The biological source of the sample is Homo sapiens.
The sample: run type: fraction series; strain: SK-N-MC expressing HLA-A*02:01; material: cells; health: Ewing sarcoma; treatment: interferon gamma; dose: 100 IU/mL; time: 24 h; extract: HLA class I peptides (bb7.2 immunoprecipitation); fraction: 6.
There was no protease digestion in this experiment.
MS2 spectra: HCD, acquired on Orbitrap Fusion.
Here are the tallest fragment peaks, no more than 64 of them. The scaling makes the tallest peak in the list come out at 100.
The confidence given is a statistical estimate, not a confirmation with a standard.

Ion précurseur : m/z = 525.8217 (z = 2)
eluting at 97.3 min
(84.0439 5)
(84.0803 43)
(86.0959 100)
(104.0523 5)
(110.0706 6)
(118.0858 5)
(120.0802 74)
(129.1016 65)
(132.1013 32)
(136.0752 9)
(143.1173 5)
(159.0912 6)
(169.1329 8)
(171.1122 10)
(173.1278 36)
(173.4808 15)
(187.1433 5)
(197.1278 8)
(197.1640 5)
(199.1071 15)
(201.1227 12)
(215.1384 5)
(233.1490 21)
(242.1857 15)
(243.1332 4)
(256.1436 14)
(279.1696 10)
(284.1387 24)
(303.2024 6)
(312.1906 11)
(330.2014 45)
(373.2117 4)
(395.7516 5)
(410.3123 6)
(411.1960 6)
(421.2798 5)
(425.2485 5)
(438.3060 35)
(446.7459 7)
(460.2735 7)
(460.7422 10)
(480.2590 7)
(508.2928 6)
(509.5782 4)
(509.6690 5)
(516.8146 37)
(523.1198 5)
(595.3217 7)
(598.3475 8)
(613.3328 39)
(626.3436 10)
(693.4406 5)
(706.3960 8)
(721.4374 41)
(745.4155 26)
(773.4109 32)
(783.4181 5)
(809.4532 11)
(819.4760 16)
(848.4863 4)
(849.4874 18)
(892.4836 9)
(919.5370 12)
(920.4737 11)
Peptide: KLPVPWPTL
Certainty: very high
Modifications: none; Elemental formula: C53H83N11O11; Calculated monoisotopic mass: 1049.6274 Da; Error: +1.4 ppm; Cleavages seen: 5 of 8; From protein: Green fluorescent protein (GFP, P42212); Protein's organism: Aequorea victoria
Matched peaks:
imm(L/I): 86.0959
y3+: 330.2014
imm(K-NH3): 84.0803
b6+: 721.4374
y5+: 613.3328
prec-H2O++: 516.8146
b4+: 438.3060
y1+: 132.1013
int PW: 284.1387
y2+: 233.1490
b2+: 242.1857
int PT: 199.1071
int PW-CO: 256.1436
b8+: 919.5370
y7+: 809.4532
y3-H2O+: 312.1906
int PT-CO: 171.1122
int PV-CO: 169.1329
int PV: 197.1278
int PVPW: 480.2590
b8++: 460.2735
y5-H2O+: 595.3217
imm(W): 159.0912
a4+: 410.3123
a6+: 693.4406
b4-NH3+: 421.2798
y2-H2O+: 215.1384